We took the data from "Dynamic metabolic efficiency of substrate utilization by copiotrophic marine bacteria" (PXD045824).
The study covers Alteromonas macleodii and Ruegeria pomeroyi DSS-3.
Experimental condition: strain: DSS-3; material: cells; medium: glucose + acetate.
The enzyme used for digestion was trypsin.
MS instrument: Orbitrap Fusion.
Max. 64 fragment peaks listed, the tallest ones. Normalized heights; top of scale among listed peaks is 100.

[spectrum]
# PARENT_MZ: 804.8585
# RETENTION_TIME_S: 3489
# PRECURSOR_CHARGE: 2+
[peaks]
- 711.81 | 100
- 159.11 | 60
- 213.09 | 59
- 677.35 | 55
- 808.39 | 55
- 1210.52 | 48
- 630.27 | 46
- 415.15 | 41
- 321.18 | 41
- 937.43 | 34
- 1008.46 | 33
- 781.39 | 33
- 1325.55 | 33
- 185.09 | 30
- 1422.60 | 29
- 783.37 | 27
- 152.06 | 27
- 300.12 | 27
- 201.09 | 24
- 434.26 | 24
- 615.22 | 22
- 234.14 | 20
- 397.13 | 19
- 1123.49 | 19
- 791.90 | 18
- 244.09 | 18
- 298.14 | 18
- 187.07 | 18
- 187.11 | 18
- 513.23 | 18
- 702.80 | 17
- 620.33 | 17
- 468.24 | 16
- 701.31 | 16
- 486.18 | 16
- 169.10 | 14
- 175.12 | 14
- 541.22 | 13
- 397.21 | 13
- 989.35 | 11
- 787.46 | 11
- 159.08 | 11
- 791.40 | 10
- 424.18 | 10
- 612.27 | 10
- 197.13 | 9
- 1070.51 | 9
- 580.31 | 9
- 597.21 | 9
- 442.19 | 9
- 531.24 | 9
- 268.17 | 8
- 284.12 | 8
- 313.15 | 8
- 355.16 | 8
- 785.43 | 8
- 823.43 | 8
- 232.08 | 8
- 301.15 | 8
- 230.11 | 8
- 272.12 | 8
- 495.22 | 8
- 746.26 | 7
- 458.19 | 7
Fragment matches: y2 +SK at 234.14; y3 +S at 321.18; y4 +I at 434.26; y6 +GE at 620.33; y7 +G at 677.35; y8 +M at 808.39; y9 +E at 937.43; y10 +A at 1008.46; y11 +D at 1123.49; y12 +S at 1210.52; y13 +D at 1325.55; y14 +P at 1422.60; y14(2+) at 711.81; b2 +SV at 187.11; y14-H2O(2+) at 702.80; b2-H2O at 169.10; a2 at 159.11; int DA-CO at 159.08; int PD-CO at 185.09; int DA at 187.07; int VP at 197.13; int AE at 201.09; int PD at 213.09; int GGE at 244.09; int PDS at 300.12; int PDSD at 415.15; int PDSDAE at 615.22
Matches: {"SVPDSDAEMGGEISSK": "99%"}
Chemical formula: C64H105N17O29S
Theoretical neutral mass: 1607.6985 Da
Precursor mass error: +2.5 ppm
Share of listed intensity explained: 64%
Source protein: Vitamin B12-dependent ribonucleotide reductase (nrdJ, Q5LRJ1)
Residues: 84-99
Organism: Ruegeria pomeroyi
Observed mass: 1607.702 Da
Order taken from the database: S1-V2, G11-E12, S15-K16